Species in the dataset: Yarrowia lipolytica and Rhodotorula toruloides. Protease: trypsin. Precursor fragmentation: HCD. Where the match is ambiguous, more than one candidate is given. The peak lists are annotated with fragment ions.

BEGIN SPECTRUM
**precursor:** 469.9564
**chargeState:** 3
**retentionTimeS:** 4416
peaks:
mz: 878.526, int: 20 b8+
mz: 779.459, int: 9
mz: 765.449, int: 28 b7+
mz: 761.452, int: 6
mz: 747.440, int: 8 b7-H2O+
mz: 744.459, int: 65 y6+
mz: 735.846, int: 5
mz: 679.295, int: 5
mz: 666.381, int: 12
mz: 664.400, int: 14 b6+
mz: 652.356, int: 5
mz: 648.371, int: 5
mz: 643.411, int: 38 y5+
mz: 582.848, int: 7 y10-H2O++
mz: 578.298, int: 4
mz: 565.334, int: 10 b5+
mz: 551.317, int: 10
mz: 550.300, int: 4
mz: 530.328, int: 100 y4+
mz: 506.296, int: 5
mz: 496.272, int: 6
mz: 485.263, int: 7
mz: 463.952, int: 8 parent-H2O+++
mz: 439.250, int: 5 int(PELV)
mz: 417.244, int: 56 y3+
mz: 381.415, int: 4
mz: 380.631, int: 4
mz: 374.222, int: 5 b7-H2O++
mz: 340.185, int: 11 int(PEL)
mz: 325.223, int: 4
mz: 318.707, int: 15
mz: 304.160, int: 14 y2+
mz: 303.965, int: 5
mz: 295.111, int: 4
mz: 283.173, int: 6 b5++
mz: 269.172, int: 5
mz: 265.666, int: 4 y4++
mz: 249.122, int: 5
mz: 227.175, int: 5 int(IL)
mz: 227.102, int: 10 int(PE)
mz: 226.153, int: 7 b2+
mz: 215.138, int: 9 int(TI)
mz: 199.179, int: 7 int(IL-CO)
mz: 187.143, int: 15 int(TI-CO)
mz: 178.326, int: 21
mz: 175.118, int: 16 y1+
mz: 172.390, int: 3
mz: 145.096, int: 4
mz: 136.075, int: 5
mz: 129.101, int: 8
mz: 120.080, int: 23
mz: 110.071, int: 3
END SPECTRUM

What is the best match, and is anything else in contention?
PKPELVTILLER
Conf.: near certain, 99%
Other candidates: nothing close

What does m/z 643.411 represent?
It is y5+ at m/z 643.411: the last 5 residues (ILLER), charge 1+.

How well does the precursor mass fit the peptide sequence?
Computed m/z 469.9572, giving -1.7 ppm error.